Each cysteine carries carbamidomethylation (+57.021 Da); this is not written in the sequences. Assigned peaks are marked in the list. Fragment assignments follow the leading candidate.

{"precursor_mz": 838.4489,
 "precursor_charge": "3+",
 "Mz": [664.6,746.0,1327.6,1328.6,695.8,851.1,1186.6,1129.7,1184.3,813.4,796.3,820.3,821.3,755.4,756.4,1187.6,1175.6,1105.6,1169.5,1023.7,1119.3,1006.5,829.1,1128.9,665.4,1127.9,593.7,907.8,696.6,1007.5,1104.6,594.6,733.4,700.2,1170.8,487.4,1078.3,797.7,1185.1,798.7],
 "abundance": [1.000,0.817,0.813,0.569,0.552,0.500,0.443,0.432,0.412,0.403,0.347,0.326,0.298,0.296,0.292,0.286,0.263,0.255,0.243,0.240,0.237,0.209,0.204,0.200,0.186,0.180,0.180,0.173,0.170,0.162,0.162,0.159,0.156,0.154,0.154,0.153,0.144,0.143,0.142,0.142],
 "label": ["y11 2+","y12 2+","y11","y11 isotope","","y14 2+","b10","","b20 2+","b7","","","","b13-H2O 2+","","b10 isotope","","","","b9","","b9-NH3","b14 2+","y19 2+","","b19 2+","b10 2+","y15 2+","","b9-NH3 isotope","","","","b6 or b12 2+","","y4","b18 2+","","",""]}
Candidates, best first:
1. QKPAFQLPIYPDEEELQQVLK - secure
Molecular formula: C116H181N27O35 | Calculated mass: 2512.3213 Da | Precursor mass error: +1.4 ppm | Intensity explained: 62% | Cleavages seen: 10 of 20 | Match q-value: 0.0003 | Taxon: Ceratopteris richardii | Measured neutral mass: 2512.325 Da

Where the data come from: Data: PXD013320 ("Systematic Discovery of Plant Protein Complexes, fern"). Organism(s): Ceratopteris richardii. The sample: run type: fraction series; material: frond extract; extract: native extract, size exclusion chromatography. The peptides result from digestion with trypsin. Instrument for these spectra: Orbitrap Fusion. Fragment tolerance: 0.5 m/z.